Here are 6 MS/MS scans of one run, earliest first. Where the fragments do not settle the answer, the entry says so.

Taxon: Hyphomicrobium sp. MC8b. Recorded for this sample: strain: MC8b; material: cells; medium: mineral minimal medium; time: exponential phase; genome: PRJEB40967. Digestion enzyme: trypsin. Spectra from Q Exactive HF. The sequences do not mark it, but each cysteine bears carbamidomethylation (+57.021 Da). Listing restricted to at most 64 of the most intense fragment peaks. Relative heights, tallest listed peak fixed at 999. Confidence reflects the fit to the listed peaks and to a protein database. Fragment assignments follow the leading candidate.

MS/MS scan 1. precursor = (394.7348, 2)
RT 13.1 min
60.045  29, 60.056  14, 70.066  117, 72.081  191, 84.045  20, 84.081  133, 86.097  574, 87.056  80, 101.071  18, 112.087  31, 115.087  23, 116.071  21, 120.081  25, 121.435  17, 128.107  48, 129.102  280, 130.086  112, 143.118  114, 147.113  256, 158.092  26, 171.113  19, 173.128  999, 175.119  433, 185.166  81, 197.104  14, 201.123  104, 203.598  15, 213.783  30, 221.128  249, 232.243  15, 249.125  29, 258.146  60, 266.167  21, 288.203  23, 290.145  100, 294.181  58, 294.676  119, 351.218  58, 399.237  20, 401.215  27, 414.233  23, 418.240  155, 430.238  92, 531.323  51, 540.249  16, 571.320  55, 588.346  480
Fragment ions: 175.12 [y1 +R], 418.24 [y3 +DK], 531.32 [y4 +I], 266.17 [y4^2], 588.35 [y5 +G], 294.68 [y5^2], 201.12 [b2 +IS], 258.15 [b3 +G], 158.09 [y1-NH3], 401.22 [y3-NH3], 571.32 [y5-NH3], 173.13 [a2], 143.12 [internal GI-CO], 171.11 [internal GI], 414.23 [internal GIDK], 60.05 [immonium S], 84.08 [immonium K-NH3], 86.10 [immonium L/I], 112.09 [immonium R-NH3]
Best match: ISGIDKR
How sure: less likely
Other candidates: ISGLDKR [less likely]
These differ only by I and L, which have the same mass.
Measured neutral mass: 787.455 Da

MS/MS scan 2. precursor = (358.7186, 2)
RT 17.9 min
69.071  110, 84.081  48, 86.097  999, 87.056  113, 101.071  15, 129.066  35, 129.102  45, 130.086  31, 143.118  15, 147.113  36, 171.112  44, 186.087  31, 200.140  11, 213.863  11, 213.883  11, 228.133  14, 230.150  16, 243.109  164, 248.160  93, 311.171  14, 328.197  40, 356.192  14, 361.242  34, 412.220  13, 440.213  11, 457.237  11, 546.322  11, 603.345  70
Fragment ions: 147.11 [y1 +K], 361.24 [y3 +TI], 129.07 [b2 +GA], 243.11 [b3 +N], 356.19 [b4 +I], 457.24 [b5 +T], 129.10 [y1-H2O], 130.09 [y1-NH3], 440.21 [b5-NH3], 101.07 [a2], 328.20 [a4], 186.09 [internal AN], 200.14 [internal NI-CO], 228.13 [internal NI], 84.08 [immonium K-NH3], 86.10 [immonium L/I], 87.06 [immonium N]
Best match: GANITIK
How sure: about even
Other candidates: AANVITK [less likely]
The fragments do not clearly separate these candidates.
Measured neutral mass: 715.423 Da

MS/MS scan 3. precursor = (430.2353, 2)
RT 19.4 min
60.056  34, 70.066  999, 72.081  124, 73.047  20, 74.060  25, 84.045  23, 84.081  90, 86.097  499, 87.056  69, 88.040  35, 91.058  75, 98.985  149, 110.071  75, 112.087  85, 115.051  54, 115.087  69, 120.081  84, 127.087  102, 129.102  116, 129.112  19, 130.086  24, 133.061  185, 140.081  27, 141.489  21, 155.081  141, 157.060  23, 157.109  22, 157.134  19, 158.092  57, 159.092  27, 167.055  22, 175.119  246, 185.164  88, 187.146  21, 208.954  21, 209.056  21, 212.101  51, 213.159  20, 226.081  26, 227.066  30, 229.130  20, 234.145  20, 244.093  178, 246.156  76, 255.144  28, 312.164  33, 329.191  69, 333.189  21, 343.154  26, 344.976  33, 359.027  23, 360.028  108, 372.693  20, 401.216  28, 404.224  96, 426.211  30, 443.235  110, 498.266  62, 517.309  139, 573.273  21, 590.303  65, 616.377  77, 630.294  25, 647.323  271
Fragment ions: 175.12 [y1 +R], 333.19 [y3 +AS], 404.22 [y4 +A], 517.31 [y5 +L], 616.38 [y6 +V], 244.09 [b2 +DQ], 157.11 [y1-H2O], 158.09 [y1-NH3], 226.08 [b2-H2O], 227.07 [b2-NH3], 88.04 [a1], 72.08 [immonium V], 84.05 [immonium Q-NH3], 86.10 [immonium L/I], 112.09 [immonium R-NH3], 129.11 [immonium R]
Best match: DQVLAASR
How sure: more likely than not
Measured neutral mass: 858.456 Da

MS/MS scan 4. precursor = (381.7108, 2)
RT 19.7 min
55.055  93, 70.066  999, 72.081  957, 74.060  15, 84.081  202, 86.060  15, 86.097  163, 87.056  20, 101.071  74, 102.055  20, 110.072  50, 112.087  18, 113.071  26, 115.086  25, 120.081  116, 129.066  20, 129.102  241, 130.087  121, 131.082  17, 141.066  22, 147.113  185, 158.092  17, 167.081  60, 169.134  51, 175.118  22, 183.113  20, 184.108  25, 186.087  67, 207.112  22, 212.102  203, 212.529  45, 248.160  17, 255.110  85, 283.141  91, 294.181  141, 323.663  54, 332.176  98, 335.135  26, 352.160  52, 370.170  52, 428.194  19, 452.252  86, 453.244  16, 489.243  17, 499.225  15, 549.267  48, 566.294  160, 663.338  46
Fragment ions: 147.11 [y1 +K], 294.18 [y2 +F], 452.25 [y4 +AS], 566.29 [y5 +N], 663.34 [y6 +P], 332.18 [y6^2], 129.10 [y1-H2O], 130.09 [y1-NH3], 549.27 [y5-NH3], 323.66 [y6-NH3^2], 169.13 [a2], 158.09 [internal NA-CO], 184.11 [internal PN-CO], 186.09 [internal NA], 212.10 [internal PN], 283.14 [internal PNA], 370.17 [internal PNAS], 70.07 [immonium P], 72.08 [immonium V], 84.08 [immonium K-NH3], 87.06 [immonium N], 120.08 [immonium F]
Best match: VPNASFK
How sure: highly likely
Mods: none | Backbone bonds with an ion: 5 of 6 | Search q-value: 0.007 | Measured neutral mass: 761.407 Da | Order not fixed by the main ion series: A4-S5

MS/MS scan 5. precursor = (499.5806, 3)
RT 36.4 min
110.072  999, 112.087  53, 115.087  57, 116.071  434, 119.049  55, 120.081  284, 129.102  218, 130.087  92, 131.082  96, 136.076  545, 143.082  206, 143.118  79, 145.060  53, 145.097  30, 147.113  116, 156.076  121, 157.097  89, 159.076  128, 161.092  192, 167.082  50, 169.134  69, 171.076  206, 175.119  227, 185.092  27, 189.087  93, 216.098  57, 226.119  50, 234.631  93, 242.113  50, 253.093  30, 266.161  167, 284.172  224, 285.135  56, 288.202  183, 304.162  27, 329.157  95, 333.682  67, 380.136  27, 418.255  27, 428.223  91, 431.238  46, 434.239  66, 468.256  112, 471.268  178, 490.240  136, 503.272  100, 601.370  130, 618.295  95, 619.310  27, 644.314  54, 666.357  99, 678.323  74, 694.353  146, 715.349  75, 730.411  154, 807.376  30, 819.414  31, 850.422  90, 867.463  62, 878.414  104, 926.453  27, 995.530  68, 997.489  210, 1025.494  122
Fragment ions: 147.11 [y1 +K], 284.17 [y2 +H], 431.24 [y3 +F], 819.41 [y7], 619.31 [y10^2 +FRD], 189.09 [b2 +ST], 678.32 [b6], 129.10 [y1-H2O], 130.09 [y1-NH3], 266.16 [y2-H2O], 171.08 [b2-H2O], 242.11 [b3-H2O], 161.09 [a2], 226.12 [internal PGA], 490.24 [internal AFRD], 110.07 [immonium H], 112.09 [immonium R-NH3], 120.08 [immonium F], 136.08 [immonium Y]
Best match: STAFRDPGAYFHK
How sure: highly likely
Mods: none | Backbone bonds with an ion: 6 of 12 | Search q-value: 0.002 | Measured neutral mass: 1495.720 Da | Order not fixed by the main ion series: S1-T2, F4-D6, P7-Y10

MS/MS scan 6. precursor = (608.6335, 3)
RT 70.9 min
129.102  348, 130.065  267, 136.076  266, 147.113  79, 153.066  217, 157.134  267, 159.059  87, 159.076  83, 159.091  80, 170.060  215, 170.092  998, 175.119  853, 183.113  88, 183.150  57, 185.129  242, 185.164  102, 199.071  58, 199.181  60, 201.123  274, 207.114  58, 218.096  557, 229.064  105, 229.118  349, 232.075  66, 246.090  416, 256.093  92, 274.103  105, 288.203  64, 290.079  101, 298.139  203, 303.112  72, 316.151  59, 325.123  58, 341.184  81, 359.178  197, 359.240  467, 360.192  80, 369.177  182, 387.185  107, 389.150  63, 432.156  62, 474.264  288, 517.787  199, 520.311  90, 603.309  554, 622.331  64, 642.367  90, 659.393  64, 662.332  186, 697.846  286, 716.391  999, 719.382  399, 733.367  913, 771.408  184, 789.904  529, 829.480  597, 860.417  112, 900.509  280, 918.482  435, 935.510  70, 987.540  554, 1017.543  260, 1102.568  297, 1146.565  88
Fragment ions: 175.12 [y1 +R], 659.39 [y5], 935.51 [y7 +FE], 517.79 [y8^2 +V], 662.33 [y10^2 +CE], 697.85 [y11^2 +A], 733.37 [y12^2 +A], 789.90 [y13^2 +I], 246.09 [b2 +NM], 359.18 [b3 +I], 642.37 [y5-NH3], 771.41 [y6-NH3], 918.48 [y7-NH3], 1017.54 [y8-NH3], 229.06 [b2-NH3], 218.10 [a2], 303.11 [internal AAC], 389.15 [internal CEV], 432.16 [internal AACE]
Best match: NMIAACEVFENITRR
How sure: almost certain
Mods: only the fixed ones | Backbone bonds with an ion: 8 of 14 | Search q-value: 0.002 | Protein: Poly(3-hydroxybutyrate) depolymerase (SAMN04488557_2676, A0A1I7NPW2) | Protein positions: 42-56 | Measured neutral mass: 1822.879 Da | Order not fixed by the main ion series: N1-M2, C6-E7, F9-E10, N11-R14